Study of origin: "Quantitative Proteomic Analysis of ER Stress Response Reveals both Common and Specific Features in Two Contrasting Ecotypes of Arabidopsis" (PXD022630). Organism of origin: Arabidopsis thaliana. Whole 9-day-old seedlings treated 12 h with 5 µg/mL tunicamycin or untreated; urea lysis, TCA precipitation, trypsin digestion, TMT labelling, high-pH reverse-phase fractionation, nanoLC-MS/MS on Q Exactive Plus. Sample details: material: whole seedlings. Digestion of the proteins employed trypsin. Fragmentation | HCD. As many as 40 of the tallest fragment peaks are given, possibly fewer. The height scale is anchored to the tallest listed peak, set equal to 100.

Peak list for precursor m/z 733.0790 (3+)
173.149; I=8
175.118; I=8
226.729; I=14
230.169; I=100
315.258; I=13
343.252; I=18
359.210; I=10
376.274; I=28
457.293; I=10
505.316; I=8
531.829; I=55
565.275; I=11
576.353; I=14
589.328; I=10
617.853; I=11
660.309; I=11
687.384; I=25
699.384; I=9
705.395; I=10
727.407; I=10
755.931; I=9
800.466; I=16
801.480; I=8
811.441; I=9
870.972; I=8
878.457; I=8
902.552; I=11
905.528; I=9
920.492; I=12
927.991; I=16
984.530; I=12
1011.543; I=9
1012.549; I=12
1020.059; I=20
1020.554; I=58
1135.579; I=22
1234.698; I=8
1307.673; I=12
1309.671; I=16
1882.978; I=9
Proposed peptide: (+229.16)-LNTELYGDK(+229.16)EAEK(+229.16) (99%)
Modified residues: a TMT 6/10/11-plex tag on the N-terminus, a TMT 6/10/11-plex tag on K9 and a TMT 6/10/11-plex tag on K13
Molecular formula: C89[13C]12H164N19[15N]3O31
Monoisotopic mass: 2196.2246 Da
Error: -4.3 ppm
Matched intensity: 70%
Cleavages seen: 11 of 12
Residues whose order the peaks leave open: T3-E4
Labelled peaks: intact tag 230.169, a1 315.258, b1 343.252, y1 376.274, b2 457.293, y2 505.316, y5 2+ 531.829, y3 576.353, y7 2+ 617.853, b4 687.384, y8 2+ 699.384, y4 705.395, precursor-NH3 3+ 727.407, y9 2+ 755.931, b5 800.466, b5 isotope 801.480, b10 2+ 811.441, y11 2+ 870.972, y12 2+ 927.991, b7 1020.554, b8 1135.579, y7 1234.698